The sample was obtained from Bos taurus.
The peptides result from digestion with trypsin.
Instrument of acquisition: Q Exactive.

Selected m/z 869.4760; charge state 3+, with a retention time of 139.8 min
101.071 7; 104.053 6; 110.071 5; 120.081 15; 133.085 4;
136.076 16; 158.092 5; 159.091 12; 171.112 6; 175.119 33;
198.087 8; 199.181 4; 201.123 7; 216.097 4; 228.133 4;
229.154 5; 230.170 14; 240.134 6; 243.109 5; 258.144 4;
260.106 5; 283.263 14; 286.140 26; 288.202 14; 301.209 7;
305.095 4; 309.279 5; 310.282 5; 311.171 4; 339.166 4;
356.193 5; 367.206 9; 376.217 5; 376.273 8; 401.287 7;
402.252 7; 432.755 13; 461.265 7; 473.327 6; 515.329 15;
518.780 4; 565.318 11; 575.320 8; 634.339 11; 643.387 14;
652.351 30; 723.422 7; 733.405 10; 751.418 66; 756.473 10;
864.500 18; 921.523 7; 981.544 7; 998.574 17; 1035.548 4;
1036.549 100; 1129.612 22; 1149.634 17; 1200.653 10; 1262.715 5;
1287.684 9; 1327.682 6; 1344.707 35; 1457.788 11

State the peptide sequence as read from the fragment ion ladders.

The neutral mass is 2605.406 Da for the 3+ precursor at m/z 869.4760.

Start at 19.018 (water plus a proton) and follow the y series from the C-terminus:
y1 175.119: +156.101 = R
y2 288.202: +113.083 = L/I
y3 401.287: +113.085 = L/I
y4 515.329: +114.042 = N
y5 643.387: +128.058 = Q
y6 756.473: +113.086 = L/I
y8 998.574: +242.101 = a mass that would fit N + Q
y9 1129.612: +131.038 = M
y10 1200.653: +71.041 = A
y11 1287.684: +87.031 = S
y12 1344.707: +57.023 = G
y13 1457.788: +113.081 = L/I
From the end of the y ladder to the whole peptide (MH+): 1148.63 = an unread stretch

b series, N-terminal residue first, counted from a proton (1.007):
b1 301.209: +300.202 = A with the terminal +229.16
b2 402.252: +101.043 = T
b3 565.318: +163.066 = Y
b4 652.351: +87.033 = S
b5 751.418: +99.067 = V
b6 864.500: +113.082 = L/I
b7 921.523: +57.023 = G
b8 1036.549: +115.026 = D
b9 1149.634: +113.085 = L/I
b10 1262.715: +113.081 = L/I

Sequence with mass gaps: [TMT6plex]-ATYSVLGDLLGSAM<242.101>LQNLLR. L stands for leucine or isoleucine, which have the same mass.

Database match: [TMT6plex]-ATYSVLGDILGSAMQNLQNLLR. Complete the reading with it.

- QN: calculated 242.102, observed 242.101
Calculated mass 2605.410 Da; observed 2605.406 Da.

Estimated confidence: 0.99
Annotated peaks:
- 101.07: immonium Q
- 104.05: immonium M
- 136.08: immonium Y
- 158.09: y1-NH3
- 171.11: internal-LG
- 175.12: y1
- 198.09: internal-GSA-H2O
- 216.10: internal-GSA
- 228.13: internal-NL
- 230.17: intact tag
- 240.13: internal-LGS-H2O
- 243.11: internal-QN
- 258.14: internal-LGS
- 260.11: internal-MQ
- 286.14: internal-LGD
- 288.20: y2
- 301.21: b1
- 356.19: internal-QNL
- 401.29: y3
- 402.25: b2
- 515.33: y4
- 565.32: b3
- 634.34: b4-H2O
- 643.39: y5
- 652.35: b4
- 723.42: a5
- 733.41: b5-H2O
- 751.42: b5
- 756.47: y6
- 864.50: b6
- 921.52: b7
- 981.54: y8-NH3
- 998.57: y8
- 1036.55: b8
- 1129.61: y9
- 1149.63: b9
- 1200.65: y10
- 1262.72: b10
- 1287.68: y11
- 1327.68: y12-NH3
- 1344.71: y12
- 1457.79: y13